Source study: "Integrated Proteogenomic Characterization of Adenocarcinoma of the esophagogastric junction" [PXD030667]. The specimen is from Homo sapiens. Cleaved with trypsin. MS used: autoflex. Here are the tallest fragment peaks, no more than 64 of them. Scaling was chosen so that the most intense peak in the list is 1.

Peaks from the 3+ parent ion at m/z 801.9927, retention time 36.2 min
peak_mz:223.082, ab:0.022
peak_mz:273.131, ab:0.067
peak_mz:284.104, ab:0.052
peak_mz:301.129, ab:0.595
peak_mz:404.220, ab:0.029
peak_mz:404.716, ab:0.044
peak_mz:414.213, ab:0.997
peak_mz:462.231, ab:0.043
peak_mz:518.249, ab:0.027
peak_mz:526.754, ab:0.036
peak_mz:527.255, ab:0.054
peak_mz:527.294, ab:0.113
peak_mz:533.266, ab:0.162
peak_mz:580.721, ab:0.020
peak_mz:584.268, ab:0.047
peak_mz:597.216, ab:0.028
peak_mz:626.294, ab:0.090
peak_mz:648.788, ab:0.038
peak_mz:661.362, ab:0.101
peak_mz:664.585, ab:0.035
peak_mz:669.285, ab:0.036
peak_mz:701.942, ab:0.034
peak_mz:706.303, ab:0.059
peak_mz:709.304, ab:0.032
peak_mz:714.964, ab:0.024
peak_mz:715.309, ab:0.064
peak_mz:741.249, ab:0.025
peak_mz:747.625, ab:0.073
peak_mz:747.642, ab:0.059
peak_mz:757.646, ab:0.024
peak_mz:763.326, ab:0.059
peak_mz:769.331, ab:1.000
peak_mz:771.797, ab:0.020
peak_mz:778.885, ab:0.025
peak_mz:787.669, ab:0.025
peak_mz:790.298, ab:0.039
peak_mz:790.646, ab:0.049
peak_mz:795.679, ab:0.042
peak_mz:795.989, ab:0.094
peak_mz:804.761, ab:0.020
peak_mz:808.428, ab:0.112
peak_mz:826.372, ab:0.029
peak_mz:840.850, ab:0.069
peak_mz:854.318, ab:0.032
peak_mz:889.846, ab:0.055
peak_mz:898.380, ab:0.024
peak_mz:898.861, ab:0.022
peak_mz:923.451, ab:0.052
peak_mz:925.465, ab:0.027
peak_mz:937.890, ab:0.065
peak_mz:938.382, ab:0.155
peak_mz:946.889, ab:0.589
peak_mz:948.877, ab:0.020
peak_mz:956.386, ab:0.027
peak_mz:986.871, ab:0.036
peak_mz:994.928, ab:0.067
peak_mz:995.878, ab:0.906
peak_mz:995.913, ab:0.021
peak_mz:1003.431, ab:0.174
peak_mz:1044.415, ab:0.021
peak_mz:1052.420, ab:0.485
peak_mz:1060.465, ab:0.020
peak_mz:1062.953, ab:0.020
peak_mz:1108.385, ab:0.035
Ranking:
- YHLPDAES[+79.9663]DEDEDFKEQTR | 99%
Modified residues: phosphorylation on S8; Molecular formula: C98H143N26O43P; Theoretical neutral mass: 2402.9540 Da; Explained intensity: 80%; Bonds covered: 14 of 18; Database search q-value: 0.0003; Protein match: Septin-2 (SEPTIN2, Q15019); Location: 211-229; Neutral mass: 2402.956 Da; Specificity: one end was not made by the enzyme
Ion assignments:
769.331 → parent-H3PO4+++
414.213 → b3
995.878 → y16++
301.129 → b2
946.889 → y16-H3PO4++
1052.420 → y17++
1003.431 → y17-H3PO4++
533.266 → y4
808.428 → y6
661.362 → y5
795.989 → parent-H2O+++
626.294 → b5
840.850 → y14-H3PO4++
273.131 → a2
706.303 → y11++
889.846 → y14++
923.451 → y7
584.268 → y9++
404.716 → y6++
462.231 → y7++
648.788 → y10++
526.754 → y8++
986.871 → y16-H2O++
1108.385 → b9
854.318 → y13++
826.372 → b7
404.220 → y3
741.249 → b12++